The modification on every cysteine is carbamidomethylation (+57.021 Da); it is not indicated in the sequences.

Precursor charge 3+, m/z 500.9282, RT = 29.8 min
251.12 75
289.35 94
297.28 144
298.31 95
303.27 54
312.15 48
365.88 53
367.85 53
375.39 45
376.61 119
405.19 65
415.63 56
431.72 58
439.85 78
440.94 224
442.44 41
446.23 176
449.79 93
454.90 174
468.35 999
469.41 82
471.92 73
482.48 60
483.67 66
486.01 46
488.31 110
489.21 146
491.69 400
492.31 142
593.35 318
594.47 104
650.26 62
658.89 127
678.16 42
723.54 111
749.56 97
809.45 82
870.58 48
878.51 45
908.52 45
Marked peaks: 446.23 (y4), 593.35 (y5 +F), 297.28 (y5++), 749.56 (y7 +GV), 375.39 (y7++), 878.51 (y8 +E), 489.21 (y9++ +V), 658.89 (y12++ +THT), 312.15 (b6++), 376.61 (b7++ +E), 809.45 (b8 +G), 908.52 (b9 +V), 454.90 (b9++), 678.16 (b13++), 367.85 (b7-H2O++), 594.47 (y5 M+1)
Peptide: SPTHTVEGVFEAVK [firm, 99%]
Error: +0.5 ppm
Intensity explained: 36%
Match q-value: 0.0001
From protein: Small ribosomal subunit protein uS5 C-terminal domain-containing protein (Tb10.70.0530, Q38AX6)
Residues: 264-277
Protein's organism: Trypanosoma brucei
Precursor neutral mass: 1499.763 Da
Order not shown by the fragments: S1-P2, T3-T5, E11-V13

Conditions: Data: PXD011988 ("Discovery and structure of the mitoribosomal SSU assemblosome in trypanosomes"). Source organism: Trypanosoma brucei brucei TREU927. Sample conditions: strain: TREU927; material: affinity-purified mitoribosomal small subunit assembly intermediate. For digestion, trypsin was used. Spectrometer: LTQ Orbitrap Elite. Fragment m/z values are accurate only to about 0.5.